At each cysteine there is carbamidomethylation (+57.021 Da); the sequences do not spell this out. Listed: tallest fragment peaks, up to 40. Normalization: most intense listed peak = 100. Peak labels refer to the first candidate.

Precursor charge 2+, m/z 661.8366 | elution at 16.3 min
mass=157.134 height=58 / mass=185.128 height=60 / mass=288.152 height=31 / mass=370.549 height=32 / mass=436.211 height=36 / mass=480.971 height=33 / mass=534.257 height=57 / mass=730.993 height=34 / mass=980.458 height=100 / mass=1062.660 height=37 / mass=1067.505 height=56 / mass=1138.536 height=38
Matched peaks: 436.211 = y4, 980.458 = y8, 1067.505 = y9, 534.257 = y9++, 1138.536 = y10, 185.128 = b2, 157.134 = a2
Match: ALASSK(gg)QSSSSR - high, 90%
Formula: C51H91N19O22
Precursor mass error: +0.0 ppm
Explained intensity: 71%
Bond coverage: 4 of 11
From protein: Activated RNA polymerase II transcriptional coactivator p15 (Sub1, P11031)
Position in protein: 48-59
Species: Mus musculus
Observed mass: 1321.659 Da
Order taken from the database: A1-L2, S5-S8, S9-R12

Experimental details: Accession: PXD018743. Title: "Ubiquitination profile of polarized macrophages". Origin (species): Mus musculus. Conditions of this sample: material: macrophages; treatment: vehicle (PBS); extract: K-ε-GG ubiquitin remnant peptide enrichment. enzyme=trypsin. These are HCD spectra acquired on Q Exactive.